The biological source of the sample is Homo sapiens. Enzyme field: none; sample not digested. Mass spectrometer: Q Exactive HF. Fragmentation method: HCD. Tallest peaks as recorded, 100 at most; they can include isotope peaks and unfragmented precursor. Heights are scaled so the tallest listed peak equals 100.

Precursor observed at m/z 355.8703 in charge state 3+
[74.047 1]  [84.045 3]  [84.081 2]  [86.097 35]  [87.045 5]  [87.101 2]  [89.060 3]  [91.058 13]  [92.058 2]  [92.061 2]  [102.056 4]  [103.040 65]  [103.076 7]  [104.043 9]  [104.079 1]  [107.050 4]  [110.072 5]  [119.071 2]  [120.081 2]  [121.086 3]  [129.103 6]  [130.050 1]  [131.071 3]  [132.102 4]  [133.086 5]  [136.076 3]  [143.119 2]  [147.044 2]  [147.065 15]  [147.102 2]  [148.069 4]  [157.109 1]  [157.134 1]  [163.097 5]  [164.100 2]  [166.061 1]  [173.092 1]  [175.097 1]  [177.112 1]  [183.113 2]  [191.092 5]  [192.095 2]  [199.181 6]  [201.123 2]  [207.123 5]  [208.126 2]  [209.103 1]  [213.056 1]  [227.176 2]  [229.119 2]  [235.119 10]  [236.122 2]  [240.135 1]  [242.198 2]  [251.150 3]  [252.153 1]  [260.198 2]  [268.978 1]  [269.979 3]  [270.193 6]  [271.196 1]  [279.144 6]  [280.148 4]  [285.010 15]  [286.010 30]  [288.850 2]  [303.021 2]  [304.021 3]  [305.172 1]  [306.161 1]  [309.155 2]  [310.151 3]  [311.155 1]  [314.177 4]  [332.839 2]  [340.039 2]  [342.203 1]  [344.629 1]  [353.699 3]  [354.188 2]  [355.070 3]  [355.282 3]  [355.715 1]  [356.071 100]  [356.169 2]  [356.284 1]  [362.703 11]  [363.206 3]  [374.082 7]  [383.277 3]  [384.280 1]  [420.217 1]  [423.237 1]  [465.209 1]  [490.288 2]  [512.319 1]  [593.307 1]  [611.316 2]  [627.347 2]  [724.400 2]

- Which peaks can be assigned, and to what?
  132.102 [y1 +L] | 260.198 [y2 +K] | 490.288 [y4 +TE] | 627.347 [y5 +H] | 314.177 [y5(2+)] | 724.400 [y6 +P] | 362.703 [y6(2+)] | 420.217 [y7(2+) +D] | 227.176 [b2 +LL] | 342.203 [b3 +D] | 305.172 [y5-H2O(2+)] | 353.699 [y6-H2O(2+)] | 354.188 [y6-NH3(2+)] | 199.181 [a2] | 465.209 [int(PHTE)] | 593.307 [int(PHTEK)] | 84.045 [Imm-E-H2O] | 84.081 [Imm-K-NH3] | 86.097 [Imm-L/I] | 102.056 [Imm-E] | 110.072 [Imm-H] | 87.101 [Imm-L/I M+1] | 363.206 [y6(2+) M+1]

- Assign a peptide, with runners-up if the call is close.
  LLDPHTEKL
Match confidence: confident, 99%

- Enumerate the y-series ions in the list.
  y1, y2, y4, y5, y6 and y7.